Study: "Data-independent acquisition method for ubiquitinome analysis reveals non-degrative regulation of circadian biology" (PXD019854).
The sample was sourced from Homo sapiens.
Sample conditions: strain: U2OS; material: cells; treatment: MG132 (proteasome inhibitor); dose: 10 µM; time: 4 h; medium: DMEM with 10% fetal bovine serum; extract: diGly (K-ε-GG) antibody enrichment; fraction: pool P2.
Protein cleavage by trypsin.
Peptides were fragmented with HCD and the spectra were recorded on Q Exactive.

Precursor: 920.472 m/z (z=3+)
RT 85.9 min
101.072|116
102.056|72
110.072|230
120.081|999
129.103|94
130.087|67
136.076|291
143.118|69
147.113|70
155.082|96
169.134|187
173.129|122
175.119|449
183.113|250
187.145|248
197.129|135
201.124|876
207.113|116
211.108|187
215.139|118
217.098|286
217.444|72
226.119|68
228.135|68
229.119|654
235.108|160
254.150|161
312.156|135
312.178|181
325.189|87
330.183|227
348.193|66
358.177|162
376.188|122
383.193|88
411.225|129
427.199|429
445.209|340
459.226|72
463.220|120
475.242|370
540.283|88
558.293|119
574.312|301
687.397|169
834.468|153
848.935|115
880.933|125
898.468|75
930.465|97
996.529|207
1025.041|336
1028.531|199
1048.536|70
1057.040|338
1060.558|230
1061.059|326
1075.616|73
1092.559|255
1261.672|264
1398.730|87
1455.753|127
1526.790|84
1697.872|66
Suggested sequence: EVFSLAGPVVSM(+15.99)AGHGEQLFIVYHR
Estimated confidence: 99%
Modified residues: oxidation on M12
Formula: C126H191N33O35S
Backbone bonds with an ion: 19 of 24
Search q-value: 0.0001
Source protein: WD repeat and HMG-box DNA-binding protein 1 (WDHD1, O75717)
Residues: 565-589
Species: Homo sapiens
Order not shown by the fragments: E1-V2, P8-V9, S11-M12, G16-E17, Q18-L19
Annotated peaks:
101.072|116 "imm(Q)"
102.056|72 "a1"
110.072|230 "imm(H)"
120.081|999 "imm(F)"
129.103|94 "n/a"
130.087|67 "n/a"
136.076|291 "imm(Y)"
143.118|69 "n/a"
147.113|70 "n/a"
155.082|96 "GP internal"
169.134|187 "PV-CO internal"
173.129|122 "n/a"
175.119|449 "y1"
183.113|250 "n/a"
187.145|248 "n/a"
197.129|135 "PV internal"
201.124|876 "a2"
207.113|116 "FS-CO internal"
211.108|187 "b2-H2O"
215.139|118 "n/a"
217.098|286 "FS-H2O internal"
217.444|72 "n/a"
226.119|68 "AGP internal"
228.135|68 "n/a"
229.119|654 "b2"
235.108|160 "FS internal"
254.150|161 "GPV internal"
312.156|135 "n/a"
312.178|181 "y2"
325.189|87 "AGPV internal"
330.183|227 "n/a"
348.193|66 "a3"
358.177|162 "b3-H2O"
376.188|122 "b3"
383.193|88 "n/a"
411.225|129 "n/a"
427.199|429 "n/a"
445.209|340 "b4-H2O"
459.226|72 "n/a"
463.220|120 "b4"
475.242|370 "y3"
540.283|88 "n/a"
558.293|119 "b5-H2O"
574.312|301 "y4"
687.397|169 "y5"
834.468|153 "y6"
848.935|115 "y15-CH4SO^2"
880.933|125 "y15^2"
898.468|75 "y16-CH4SO^2"
930.465|97 "y16^2"
996.529|207 "y18-CH4SO^2"
1025.041|336 "y19-CH4SO^2"
1028.531|199 "y18^2"
1048.536|70 "n/a"
1057.040|338 "y19^2"
1060.558|230 "y20-CH4SO^2"
1061.059|326 "y20-CH4SO^2 isotope"
1075.616|73 "y8"
1092.559|255 "y20^2"
1261.672|264 "y10"
1398.730|87 "y11"
1455.753|127 "y12"
1526.790|84 "y13"
1697.872|66 "n/a"